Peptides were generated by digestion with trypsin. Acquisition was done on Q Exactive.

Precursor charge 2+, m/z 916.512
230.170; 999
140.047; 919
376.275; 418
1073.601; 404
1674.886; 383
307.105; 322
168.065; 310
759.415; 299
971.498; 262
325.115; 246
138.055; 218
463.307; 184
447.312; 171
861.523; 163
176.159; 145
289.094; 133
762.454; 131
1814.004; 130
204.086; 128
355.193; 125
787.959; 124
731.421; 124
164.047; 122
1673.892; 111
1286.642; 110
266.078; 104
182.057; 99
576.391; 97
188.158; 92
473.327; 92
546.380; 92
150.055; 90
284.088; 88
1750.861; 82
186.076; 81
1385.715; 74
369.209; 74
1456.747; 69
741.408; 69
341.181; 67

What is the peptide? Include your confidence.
{"[Acetyl]-SQGSK[TMT6plex]PDVSEVAK[TMT6plex]": 0.99}

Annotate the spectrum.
{"whole tag": 230.170, "y1": 376.275, "y2": 447.312, "y3": 546.380, "a5": 731.421, "b5-H2O": 741.408, "b5": 759.415, "y5": 762.454, "y11(2+)": 787.959, "y6": 861.523, "b7": 971.498, "y8": 1073.601, "b10": 1286.642, "b11": 1385.715, "b12": 1456.747}

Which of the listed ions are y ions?
y1, y2, y3, y5, y6, y8 and y11.

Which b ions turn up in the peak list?
b5, b7, b10, b11 and b12.

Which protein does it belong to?
Thypedin (NEMVEDRAFT_v1g238389, A7RHW3), residues 2 to 14.

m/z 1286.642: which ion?
The peak at m/z 1286.642 is b10: the first 10 residues (SQGSKPDVSE), charge 1+.